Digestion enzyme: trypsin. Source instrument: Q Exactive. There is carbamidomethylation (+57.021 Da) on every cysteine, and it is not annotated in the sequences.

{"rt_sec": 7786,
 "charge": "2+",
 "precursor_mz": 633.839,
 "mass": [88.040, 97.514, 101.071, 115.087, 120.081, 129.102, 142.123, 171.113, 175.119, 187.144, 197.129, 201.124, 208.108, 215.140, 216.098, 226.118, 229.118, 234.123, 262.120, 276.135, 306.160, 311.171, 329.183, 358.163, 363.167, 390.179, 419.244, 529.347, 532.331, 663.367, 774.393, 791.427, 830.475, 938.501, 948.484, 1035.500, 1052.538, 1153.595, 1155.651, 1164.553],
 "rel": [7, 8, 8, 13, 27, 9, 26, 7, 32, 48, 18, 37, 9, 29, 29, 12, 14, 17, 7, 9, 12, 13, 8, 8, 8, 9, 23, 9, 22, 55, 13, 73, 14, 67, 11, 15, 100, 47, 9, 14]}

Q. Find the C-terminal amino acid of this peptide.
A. The residue is arginine (R).

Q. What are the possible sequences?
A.
1) ITNFQMLLMR 99%

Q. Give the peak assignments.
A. 175.119 = y1 | 306.160 = y2 | 419.244 = y3 | 532.331 = y4 | 663.367 = y5 | 791.427 = y6 | 938.501 = y7 | 1052.538 = y8 | 1153.595 = y9 | 215.140 = b2 | 329.183 = b3 | 774.393 = y6-NH3 | 1035.500 = y8-NH3 | 197.129 = b2-H2O | 311.171 = b3-H2O | 187.144 = a2 | 216.098 = int TN | 234.123 = int NF-CO | 262.120 = int NF | 276.135 = int FQ | 363.167 = int TNF | 390.179 = int NFQ | 101.071 = immonium Q | 120.081 = immonium F